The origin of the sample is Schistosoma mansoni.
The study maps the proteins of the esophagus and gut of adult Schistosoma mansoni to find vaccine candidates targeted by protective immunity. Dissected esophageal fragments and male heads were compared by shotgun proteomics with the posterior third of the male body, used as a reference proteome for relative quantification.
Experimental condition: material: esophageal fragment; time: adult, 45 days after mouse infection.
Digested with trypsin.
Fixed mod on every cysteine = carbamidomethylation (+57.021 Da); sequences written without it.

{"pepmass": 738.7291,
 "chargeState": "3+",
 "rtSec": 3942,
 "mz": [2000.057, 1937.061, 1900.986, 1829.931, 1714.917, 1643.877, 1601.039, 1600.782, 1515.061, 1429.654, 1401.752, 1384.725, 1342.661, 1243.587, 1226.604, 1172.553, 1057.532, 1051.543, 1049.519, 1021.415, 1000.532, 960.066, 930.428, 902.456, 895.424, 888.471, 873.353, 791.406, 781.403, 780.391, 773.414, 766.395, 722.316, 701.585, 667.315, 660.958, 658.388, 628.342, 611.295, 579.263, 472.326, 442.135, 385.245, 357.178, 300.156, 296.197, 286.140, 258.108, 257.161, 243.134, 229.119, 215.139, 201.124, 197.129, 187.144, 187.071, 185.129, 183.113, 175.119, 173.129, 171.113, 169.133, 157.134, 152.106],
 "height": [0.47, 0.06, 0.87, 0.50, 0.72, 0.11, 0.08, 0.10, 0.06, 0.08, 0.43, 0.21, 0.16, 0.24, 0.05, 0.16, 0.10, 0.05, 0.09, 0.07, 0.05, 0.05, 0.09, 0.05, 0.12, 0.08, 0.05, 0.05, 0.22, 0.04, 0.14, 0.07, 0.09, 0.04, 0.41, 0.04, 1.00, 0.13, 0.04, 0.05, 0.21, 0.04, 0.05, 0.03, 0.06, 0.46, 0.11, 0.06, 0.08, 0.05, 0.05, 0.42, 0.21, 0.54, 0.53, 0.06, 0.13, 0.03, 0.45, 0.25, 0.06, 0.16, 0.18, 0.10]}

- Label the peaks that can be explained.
  175.119 (y1), 472.326 (y4), 658.388 (y6), 773.414 (y7), 902.456 (y8), 1049.519 (y9), 1401.752 (y12), 1643.877 (y14), 1714.917 (y15), 1829.931 (y16), 1900.986 (y17), 2000.057 (y18), 1000.532 (y18++), 215.139 (b2), 385.245 (b4), 257.161 (y2-NH3), 1384.725 (y12-NH3), 197.129 (b2-H2O), 296.197 (b3-H2O), 187.144 (a2), 157.134 (AL-CO internal), 171.113 (VA internal), 173.129 (TV-CO internal), 183.113 (TV-H2O internal), 185.129 (AL internal), 187.071 (AD internal), 201.124 (TV internal), 229.119 (EV internal), 243.134 (LE internal), 258.108 (ADA internal), 286.140 (VAD internal), 300.156 (DAL internal), 357.178 (VADA internal)

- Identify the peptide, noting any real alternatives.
  LTVADALEPVRFEDGEVVVR, 0.99

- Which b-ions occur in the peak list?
  b2 and b4.

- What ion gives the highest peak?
  You are looking at y6 at m/z 658.388, which corresponds to the last 6 residues (GEVVVR), charge 1+.